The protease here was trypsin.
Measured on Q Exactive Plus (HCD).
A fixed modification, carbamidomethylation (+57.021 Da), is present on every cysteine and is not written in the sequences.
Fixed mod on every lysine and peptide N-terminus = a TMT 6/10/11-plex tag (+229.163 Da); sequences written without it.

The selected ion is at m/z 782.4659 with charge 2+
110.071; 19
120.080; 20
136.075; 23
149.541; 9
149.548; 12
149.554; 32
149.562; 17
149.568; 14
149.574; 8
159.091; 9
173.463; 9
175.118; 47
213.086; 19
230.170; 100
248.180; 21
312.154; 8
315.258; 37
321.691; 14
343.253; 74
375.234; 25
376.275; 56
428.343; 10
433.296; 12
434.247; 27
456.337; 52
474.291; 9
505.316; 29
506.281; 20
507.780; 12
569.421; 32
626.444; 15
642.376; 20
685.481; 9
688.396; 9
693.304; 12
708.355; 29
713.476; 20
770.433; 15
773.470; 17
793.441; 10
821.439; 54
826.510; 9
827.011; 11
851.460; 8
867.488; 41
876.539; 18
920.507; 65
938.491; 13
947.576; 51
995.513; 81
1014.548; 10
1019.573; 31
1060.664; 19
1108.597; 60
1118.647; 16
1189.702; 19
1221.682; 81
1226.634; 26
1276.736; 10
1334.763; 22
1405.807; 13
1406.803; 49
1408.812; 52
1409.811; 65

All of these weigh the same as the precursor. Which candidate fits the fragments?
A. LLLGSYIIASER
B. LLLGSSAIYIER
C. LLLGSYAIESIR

(C)

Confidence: 99%
Annotation:
230.170,cleaved tag
995.513,y9
1221.682,y11
343.253,b1
1108.597,y10
456.337,b2
947.576,b7
175.118,y1
315.258,a1
569.421,b3
375.234,y3
136.075,Y immonium
713.476,b5
1189.702,b9
1060.664,b8
876.539,b6
626.444,b4
938.491,y8
428.343,a2
1276.736,b10
685.481,a5
688.396,y6
851.460,y7